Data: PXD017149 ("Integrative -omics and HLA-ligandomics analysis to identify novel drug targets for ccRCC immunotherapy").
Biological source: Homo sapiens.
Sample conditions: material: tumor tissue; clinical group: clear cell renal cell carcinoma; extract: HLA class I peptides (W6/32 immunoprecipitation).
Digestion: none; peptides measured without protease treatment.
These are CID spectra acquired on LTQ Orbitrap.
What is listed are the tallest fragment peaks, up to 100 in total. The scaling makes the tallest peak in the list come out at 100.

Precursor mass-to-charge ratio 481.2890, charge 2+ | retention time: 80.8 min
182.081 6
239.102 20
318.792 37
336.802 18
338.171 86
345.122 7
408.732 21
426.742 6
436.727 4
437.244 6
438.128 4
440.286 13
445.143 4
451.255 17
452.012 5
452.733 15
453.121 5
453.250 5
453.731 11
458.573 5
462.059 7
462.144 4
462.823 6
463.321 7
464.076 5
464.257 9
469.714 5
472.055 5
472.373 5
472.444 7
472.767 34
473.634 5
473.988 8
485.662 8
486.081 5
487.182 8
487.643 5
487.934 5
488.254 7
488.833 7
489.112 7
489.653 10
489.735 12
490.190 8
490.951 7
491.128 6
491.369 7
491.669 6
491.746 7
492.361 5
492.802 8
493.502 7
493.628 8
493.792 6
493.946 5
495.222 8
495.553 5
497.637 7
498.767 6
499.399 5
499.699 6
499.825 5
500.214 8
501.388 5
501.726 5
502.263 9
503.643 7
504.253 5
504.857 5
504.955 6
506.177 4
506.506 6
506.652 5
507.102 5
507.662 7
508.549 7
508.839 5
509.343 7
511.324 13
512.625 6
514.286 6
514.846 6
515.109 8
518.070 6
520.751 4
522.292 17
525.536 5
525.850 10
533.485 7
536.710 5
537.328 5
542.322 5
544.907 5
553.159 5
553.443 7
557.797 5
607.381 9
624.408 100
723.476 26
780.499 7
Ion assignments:
y1 +Y: 182.08
y2 +G: 239.10
y3 +V: 338.17
y4 +I: 451.26
y5 +A: 522.29
b4: 440.29
b5 +A: 511.32
b6 +I: 624.41
b7 +V: 723.48
b8 +G: 780.50
b6-NH3: 607.38
Putative peptide: ILNVAIVGY (95%)
Mods: none | Calculated monoisotopic mass: 960.5644 Da | Error: -1.0 ppm | Share of listed intensity explained: 33%